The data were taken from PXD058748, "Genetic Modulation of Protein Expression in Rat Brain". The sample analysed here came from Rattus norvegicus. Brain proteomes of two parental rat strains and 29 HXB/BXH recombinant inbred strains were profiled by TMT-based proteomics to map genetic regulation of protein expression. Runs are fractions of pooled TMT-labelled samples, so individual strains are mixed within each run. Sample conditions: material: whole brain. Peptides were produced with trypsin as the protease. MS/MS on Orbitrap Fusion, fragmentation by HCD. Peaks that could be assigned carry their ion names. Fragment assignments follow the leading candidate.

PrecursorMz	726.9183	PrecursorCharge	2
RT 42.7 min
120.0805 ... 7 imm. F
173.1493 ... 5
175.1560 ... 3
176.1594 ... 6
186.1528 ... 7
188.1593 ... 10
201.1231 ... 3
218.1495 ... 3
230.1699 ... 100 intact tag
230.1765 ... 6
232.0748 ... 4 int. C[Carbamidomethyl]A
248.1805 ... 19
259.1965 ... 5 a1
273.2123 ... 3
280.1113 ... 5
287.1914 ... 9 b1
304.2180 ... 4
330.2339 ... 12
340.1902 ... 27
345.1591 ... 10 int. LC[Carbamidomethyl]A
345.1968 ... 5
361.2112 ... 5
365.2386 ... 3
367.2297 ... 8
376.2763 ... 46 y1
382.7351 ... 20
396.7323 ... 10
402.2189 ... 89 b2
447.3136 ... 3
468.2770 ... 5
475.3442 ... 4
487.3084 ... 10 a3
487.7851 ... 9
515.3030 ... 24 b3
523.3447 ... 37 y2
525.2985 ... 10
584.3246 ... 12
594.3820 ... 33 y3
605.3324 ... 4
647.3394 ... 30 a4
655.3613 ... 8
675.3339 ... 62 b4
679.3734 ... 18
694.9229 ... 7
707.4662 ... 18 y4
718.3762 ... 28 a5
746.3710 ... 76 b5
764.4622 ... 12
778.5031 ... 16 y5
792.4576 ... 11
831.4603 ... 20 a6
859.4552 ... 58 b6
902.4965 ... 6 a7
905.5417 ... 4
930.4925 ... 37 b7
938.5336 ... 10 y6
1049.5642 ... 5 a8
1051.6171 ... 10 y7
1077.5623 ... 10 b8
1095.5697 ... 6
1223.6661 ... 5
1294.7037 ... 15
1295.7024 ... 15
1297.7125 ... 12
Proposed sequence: [TMT6plex]-GDLC[Carbamidomethyl]ALAFK[TMT6plex] (0.99)
Calculated mass: 1451.8212 Da; Bonds covered: 8 of 8; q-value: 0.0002; Protein match: Ribosome-releasing factor 2, mitochondrial (Gfm2, Q5BJP6); Location: 365-373